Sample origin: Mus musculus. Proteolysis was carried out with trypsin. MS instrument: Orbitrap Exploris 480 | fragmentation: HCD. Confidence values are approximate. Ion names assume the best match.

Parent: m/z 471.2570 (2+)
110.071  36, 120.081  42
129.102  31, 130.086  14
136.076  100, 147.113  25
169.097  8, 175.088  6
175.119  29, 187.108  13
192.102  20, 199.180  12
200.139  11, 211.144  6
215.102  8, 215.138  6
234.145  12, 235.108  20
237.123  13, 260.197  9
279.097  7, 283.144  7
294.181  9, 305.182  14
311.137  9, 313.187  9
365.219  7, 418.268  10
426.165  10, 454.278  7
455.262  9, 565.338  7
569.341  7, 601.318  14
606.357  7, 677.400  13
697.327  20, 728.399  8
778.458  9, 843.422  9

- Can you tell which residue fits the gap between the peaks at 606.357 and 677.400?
  The residue matching the gap of 71.043 is alanine (A), residue mass 71.037.

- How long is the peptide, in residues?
  8 residues in total.

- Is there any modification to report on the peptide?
  None to report.

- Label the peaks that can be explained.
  {"y1": 147.113, "y2": 294.181, "y3": 365.219, "y5": 606.357, "y6": 677.400, "y1-H2O": 129.102, "y1-NH3": 130.086, "a2": 237.123, "int. ALQ": 313.187, "imm(F)": 120.081, "imm(Y)": 136.076}

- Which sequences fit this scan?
    YTALQAFK (prob. 0.99)
Likely interfering peptide: VDYFIASK (2+), giving b2 215.102, y2 234.145, y3 305.182, y4 418.268, y5 565.338, y6 728.399, y7 843.422